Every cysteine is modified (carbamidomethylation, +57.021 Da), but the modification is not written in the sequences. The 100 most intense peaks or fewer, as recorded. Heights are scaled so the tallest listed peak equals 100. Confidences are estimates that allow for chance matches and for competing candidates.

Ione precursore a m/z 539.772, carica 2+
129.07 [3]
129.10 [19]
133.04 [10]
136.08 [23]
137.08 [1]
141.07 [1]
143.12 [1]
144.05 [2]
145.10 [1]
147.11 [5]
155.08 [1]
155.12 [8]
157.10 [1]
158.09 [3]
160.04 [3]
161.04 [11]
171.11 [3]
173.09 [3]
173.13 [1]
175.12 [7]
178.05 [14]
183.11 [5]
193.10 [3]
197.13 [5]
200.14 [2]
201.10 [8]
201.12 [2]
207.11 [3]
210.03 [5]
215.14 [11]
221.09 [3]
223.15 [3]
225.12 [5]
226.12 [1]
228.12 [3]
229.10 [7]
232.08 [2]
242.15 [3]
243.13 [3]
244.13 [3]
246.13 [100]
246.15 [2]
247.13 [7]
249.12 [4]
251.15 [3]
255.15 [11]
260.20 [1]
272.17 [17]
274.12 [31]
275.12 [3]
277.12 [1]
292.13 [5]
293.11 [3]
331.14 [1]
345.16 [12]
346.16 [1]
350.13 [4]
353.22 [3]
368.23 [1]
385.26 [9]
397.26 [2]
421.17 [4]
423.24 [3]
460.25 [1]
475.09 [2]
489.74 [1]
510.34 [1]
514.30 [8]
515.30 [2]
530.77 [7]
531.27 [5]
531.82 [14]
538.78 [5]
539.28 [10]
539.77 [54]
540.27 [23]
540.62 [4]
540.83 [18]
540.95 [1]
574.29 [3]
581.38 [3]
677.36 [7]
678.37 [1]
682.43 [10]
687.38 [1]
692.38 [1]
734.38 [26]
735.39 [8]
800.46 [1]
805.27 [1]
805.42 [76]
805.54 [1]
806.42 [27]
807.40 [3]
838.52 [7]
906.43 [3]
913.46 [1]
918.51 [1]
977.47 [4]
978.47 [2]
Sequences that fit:
1. CIAGYEIPR (almost certain, 99%)
Monoisotopic mass: 1077.5277 Da
Backbone bonds with an ion: 8 of 8
Taxon: Dictyostelium discoideum
Assigned peaks:
mz,ion
175.12,y1
272.17,y2
385.26,y3
514.30,y4
677.36,y5
734.38,y6
805.42,y7
918.51,y8
274.12,b2
345.16,b3
158.09,y1-NH3
255.15,y2-NH3
368.23,y3-NH3
133.04,a1
246.13,a2
530.77,prec-H2O++
539.77,prec++
129.07,int(AG)
193.10,int(GY-CO)
215.14,int(EI-CO)
221.09,int(GY)
225.12,int(EI-H2O)
242.15,int(IAG)
243.13,int(EI)
292.13,int(AGY)
293.11,int(YE)
350.13,int(GYE)
421.17,int(AGYE)
136.08,imm(Y)
137.08,imm(Y) isotope
247.13,a2 isotope
275.12,b2 isotope
346.16,b3 isotope
515.30,y4 isotope
531.27,prec-H2O++ isotope
540.27,prec++ isotope
678.37,y5 isotope
735.39,y6 isotope
806.42,y7 isotope

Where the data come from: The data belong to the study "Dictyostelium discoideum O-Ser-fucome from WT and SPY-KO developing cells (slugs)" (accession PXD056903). The sample material stems from Dictyostelium discoideum. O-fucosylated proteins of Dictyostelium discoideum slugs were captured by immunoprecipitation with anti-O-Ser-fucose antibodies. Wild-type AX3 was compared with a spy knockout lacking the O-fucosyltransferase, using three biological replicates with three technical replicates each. Anti-FOS antibody bead immunoprecipitation from CHAPS lysate, elution with methylfucoside in urea, reduction, alkylation, LysC/trypsin digestion, C18 cleanup; nanoLC 75 min gradient, Q Exactive Plus, stepped HCD, top 20. Enzyme used for proteolysis: trypsin. Tandem mass spectra were obtained on Q Exactive Plus by means of HCD fragmentation.